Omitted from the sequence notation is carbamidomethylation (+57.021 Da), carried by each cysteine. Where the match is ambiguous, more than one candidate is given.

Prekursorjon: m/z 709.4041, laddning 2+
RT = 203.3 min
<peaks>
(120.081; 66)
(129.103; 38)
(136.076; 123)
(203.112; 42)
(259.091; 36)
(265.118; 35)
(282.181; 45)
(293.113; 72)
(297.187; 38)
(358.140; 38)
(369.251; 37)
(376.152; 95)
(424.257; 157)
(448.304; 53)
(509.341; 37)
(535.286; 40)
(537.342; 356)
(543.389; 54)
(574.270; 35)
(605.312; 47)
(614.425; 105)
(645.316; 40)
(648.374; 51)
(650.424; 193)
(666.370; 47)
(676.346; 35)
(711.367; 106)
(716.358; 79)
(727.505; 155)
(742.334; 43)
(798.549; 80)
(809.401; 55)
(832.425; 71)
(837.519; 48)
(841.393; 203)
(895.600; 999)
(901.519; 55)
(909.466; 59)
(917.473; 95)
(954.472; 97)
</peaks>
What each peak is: 543.39 y_5, 614.43 y_6 +A, 727.51 y_7 +L, 798.55 y_8 +A, 895.60 y_9 +P, 448.30 y_9²⁺, 129.10 y_1-H2O, 376.15 b_3-H2O, 265.12 int(TY), 282.18 int(PAL), 293.11 int(YE), 369.25 int(LAAL), 424.26 int(PALAA), 537.34 int(PALAAL), 136.08 Imm-Y
Candidate sequences:
* ETYEPALAALIVK - 0.90
Mods: none
Elemental formula: C66H108N14O20
Intensity explained: 59%
Bonds covered: 5 of 12
From protein: mannosyl-oligosaccharide glucosidase (BN1205_089790, V4ZGP4)
Location: 1006-1018

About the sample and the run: The study covers Homo sapiens and Toxoplasma gondii RH. The sample: strain: RH AP2XII-1 mAID / AP2XI-2 mAID; material: infected human foreskin fibroblast cells; genotype: AP2XII-1 and AP2XI-2 conditional double knockdown (auxin-inducible degron); treatment: indole-3-acetic acid (AP2 depletion); time: 48 h; medium: DMEM with 10% fetal bovine serum. The digesting enzyme was trypsin. The instrument used was Q Exactive HF.